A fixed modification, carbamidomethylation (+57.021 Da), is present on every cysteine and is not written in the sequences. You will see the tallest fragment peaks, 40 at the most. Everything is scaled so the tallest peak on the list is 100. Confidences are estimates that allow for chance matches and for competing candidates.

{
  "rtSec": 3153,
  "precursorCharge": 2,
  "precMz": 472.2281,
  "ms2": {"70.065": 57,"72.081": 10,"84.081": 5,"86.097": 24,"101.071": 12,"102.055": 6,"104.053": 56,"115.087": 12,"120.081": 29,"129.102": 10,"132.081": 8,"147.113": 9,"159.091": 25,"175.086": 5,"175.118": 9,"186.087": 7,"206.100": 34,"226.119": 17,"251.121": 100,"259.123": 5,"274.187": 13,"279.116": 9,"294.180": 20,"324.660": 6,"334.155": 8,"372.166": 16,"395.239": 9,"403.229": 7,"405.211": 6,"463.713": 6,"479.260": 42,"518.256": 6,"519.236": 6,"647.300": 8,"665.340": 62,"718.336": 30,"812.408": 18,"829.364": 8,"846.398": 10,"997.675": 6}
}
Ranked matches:
- MFWGQFK | 0.99
Molecular formula: C47H62N10O9S
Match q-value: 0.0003
Source protein: Sm domain-containing protein (SMACR_08060, A0A8S8ZQB4)
Position in protein: 38-44
Species: Sordaria macrospora
Precursor neutral mass: 942.442 Da
Residues the ladder does not order: G4-Q5
Annotation:
147.113  y1
294.180  y2
479.260  y4
665.340  y5
812.408  y6
279.116  b2
129.102  y1-H2O
405.211  y3-NH3
324.660  y5-NH3^2
251.121  a2
463.713  parent-NH3^2
186.087  internal GQ
334.155  internal FW
372.166  internal WGQ
519.236  internal FWGQ
84.081  immonium K-NH3
101.071  immonium Q
104.053  immonium M
120.081  immonium F
159.091  immonium W

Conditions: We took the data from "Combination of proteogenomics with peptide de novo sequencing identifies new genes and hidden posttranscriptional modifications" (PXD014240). This one is from Sordaria macrospora. The sample: strain: R19027 (wild type); genotype: wild type; genome: PRJNA391581; material: mycelium; time: 7 days; medium: BMM liquid medium; method: trypsin digestion, pH 8. Digestion protease: trypsin.